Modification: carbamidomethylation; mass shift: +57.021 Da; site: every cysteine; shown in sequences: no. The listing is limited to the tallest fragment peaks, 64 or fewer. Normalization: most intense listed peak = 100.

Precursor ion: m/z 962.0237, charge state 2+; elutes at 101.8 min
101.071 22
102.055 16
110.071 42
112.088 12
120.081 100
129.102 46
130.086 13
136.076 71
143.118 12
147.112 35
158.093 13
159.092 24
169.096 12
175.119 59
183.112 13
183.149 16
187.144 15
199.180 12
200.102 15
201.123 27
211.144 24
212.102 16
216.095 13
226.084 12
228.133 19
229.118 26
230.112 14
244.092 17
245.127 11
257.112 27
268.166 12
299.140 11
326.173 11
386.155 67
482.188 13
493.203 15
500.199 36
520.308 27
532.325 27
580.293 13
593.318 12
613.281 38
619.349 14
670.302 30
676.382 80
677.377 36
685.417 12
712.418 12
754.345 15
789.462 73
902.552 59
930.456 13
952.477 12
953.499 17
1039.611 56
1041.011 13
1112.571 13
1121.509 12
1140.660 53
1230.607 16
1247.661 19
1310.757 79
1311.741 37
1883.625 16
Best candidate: (fo)-DLENLGLTHLIGSPFLR, 0.85 / another sequence or form, 0.15
PTMs: formylation on the N-terminus; Formula: C87H139N23O26; Precursor error: +3.5 ppm; Matched intensity: 61%; Cleavages seen: 13 of 16; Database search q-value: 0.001; Organism: Homo sapiens; Measured neutral mass: 1922.033 Da; Order not fixed by the main ion series: D1-L2, P14-L16
Peak identities: 175.119 (y1+); 532.325 (y4+); 619.349 (y5+); 676.382 (y6+); 789.462 (y7+); 902.552 (y8+); 1039.611 (y9+); 520.308 (y9++); 1140.660 (y10+); 1310.757 (y12+); 712.418 (y13++); 257.112 (b2+); 386.155 (b3+); 500.199 (b4+); 613.281 (b5+); 670.302 (b6+); 1247.661 (b11+); 158.093 (y1-NH3+); 482.188 (b4-H2O+); 229.118 (a2+); 953.499 (p-NH3++); 226.084 (int. EN-H2O); 228.133 (int. NL); 244.092 (int. EN); 245.127 (int. PF); 102.055 (imm(E)); 110.071 (imm(H)); 112.088 (imm(R-NH3)); 120.081 (imm(F))

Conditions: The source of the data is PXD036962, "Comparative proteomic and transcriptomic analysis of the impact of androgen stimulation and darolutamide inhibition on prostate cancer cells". The sample originates from Homo sapiens. Recorded for this sample: strain: VCaP; material: prostate cancer cell line. The sample was digested using trypsin. The measurements used Q Exactive Plus as the mass spectrometer and HCD for fragmentation.